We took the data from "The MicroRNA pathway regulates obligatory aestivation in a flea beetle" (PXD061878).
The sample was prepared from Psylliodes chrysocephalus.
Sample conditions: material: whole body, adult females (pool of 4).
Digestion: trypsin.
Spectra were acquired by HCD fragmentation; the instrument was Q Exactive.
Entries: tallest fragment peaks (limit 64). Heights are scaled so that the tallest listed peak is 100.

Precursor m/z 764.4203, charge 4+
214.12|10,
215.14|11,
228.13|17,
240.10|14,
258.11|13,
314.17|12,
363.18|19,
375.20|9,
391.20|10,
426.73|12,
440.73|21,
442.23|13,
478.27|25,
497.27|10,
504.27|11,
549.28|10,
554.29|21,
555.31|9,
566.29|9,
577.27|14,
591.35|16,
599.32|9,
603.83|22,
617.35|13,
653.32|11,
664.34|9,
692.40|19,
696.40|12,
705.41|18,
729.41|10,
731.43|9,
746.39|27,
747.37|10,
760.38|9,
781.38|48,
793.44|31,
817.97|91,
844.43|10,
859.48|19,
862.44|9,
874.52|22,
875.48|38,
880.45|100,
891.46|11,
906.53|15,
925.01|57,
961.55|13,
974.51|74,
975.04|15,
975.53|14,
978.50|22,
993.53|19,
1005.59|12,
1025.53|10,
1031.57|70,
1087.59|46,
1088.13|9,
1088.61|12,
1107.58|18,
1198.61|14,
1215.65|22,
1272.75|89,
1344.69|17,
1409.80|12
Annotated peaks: {"y4": 478.27, "y5": 591.35, "y6": 692.40, "y7": 793.44, "y8": 906.53, "y9": 1005.59, "y12": 1272.75, "y13": 1409.80, "y13++": 705.41, "y15++": 817.97, "y16++": 875.48, "y17++": 925.01, "y19++": 1031.57, "b5": 566.29, "b6": 653.32, "b7": 781.38, "b7++": 391.20, "b8": 880.45, "b8++": 440.73, "b9": 993.53, "b9++": 497.27, "b10": 1107.58, "b10++": 554.29, "b11++": 603.83, "b19++": 1025.53, "y13-H2O++": 696.40, "b8-H2O": 862.44, "b9-H2O": 975.53, "int NV": 214.12, "int IT": 215.14, "int QV": 228.13, "int VVD": 314.17, "int PQH": 363.18}
Sequence: IDHSLSQVINVVDPQHPAVVITTITTTR (prob. 99%)
Molecular formula: C134H224N38O43
Calculated monoisotopic mass: 3053.6509 Da
Matched intensity: 64%
Bonds covered: 17 of 27
Taxon: Psylliodes chrysocephalus
Order not fixed by the main ion series: I1-L5, P14-Q15, P17-V19, T25-R28